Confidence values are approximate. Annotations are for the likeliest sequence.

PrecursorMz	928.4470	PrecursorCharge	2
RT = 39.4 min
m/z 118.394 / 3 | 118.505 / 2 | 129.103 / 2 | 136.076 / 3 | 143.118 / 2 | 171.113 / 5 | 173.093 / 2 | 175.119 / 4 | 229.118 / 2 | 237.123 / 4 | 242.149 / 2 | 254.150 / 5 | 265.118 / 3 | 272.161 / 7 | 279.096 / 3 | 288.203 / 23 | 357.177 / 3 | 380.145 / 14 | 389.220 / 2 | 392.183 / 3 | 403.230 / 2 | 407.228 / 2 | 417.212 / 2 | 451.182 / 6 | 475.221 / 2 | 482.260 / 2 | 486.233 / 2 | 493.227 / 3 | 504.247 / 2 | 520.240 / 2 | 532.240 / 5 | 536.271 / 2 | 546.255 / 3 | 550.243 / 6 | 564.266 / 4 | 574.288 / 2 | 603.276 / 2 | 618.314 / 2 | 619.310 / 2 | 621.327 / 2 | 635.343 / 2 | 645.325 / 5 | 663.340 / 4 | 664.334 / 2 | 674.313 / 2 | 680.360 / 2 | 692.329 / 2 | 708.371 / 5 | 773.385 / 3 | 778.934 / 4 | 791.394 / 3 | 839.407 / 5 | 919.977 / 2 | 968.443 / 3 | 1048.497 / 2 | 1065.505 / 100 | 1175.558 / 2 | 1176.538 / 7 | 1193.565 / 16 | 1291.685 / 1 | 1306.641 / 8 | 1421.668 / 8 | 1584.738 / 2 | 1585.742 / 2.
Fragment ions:
- 1065.505: y9
- 288.203: y2
- 1193.565: y10
- 380.145: TYD internal
- 1306.641: y11
- 1421.668: y12
- 272.161: b3
- 1176.538: y10-NH3
- 451.182: ATYD internal
- 708.371: y6
- 171.113: b2
- 532.240: b5-H2O
- 839.407: y7
- 645.325: b6-H2O
- 254.150: b3-H2O
- 237.123: TY-CO internal
- 175.119: y1
- 663.340: b6
- 773.385: b7-H2O
- 392.183: YDL internal
- 791.394: b7
- 136.076: immonium Y
- 493.227: TYDL internal
- 357.177: DLQ internal
- 279.096: YD internal
- 968.443: y8
- 265.118: TY internal
- 417.212: b4-H2O
- 229.118: DL internal
- 242.149: LQ internal
- 1175.558: y10-H2O
- 520.240: YDLQ internal
- 143.118: a2
- 635.343: a6
- 1585.742: y13 isotope
- 173.093: AT internal
- 403.230: y3
- 1584.738: y13
Candidate: VATYDLQPEMSAFDIR - high
Modified residues: none | Elemental formula: C82H126N20O27S | Intensity explained: 83% | Organism: Cellulophaga lytica | Order taken from the database: V1-A2, S11-F13

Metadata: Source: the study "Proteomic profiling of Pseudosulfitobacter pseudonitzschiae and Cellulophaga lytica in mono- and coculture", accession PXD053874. Species listed for the study: Cellulophaga lytica and Pseudosulfitobacter pseudonitzschiae. The sample: material: cells from agar colonies; medium: RMAR agar (1.2% agar). Proteins were proteolysed with trypsin. Acquired on Orbitrap Exploris 480 with HCD.